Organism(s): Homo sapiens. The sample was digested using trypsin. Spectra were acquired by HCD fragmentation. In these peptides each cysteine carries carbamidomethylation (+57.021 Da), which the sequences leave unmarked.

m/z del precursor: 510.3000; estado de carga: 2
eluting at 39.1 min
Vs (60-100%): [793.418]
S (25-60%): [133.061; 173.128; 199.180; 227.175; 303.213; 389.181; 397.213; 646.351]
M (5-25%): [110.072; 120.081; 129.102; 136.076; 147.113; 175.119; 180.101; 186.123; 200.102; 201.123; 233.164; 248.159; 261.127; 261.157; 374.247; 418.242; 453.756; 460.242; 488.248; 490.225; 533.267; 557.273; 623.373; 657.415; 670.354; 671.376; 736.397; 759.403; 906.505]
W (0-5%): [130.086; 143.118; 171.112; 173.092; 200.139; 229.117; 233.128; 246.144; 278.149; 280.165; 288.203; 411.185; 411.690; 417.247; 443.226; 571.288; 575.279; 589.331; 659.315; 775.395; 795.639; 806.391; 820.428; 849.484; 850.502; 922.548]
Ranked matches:
1. ILFLDDKR 90%
Formula: C47H78N12O13
Calculated mass: 1018.5811 Da
Mass error: +4.2 ppm
Share of listed intensity explained: 54%
Cleavages seen: 7 of 7
Neutral mass: 1018.585 Da
Interpreted peaks: 175.119 [y1+], 303.213 [y2+], 418.242 [y3+], 533.267 [y4+], 646.351 [y5+], 793.418 [y6+], 397.213 [y6++], 906.505 [y7+], 453.756 [y7++], 227.175 [b2+], 374.247 [b3+], 199.180 [a2+], 201.123 [int LD-CO], 229.117 [int LD], 120.081 [imm(F)]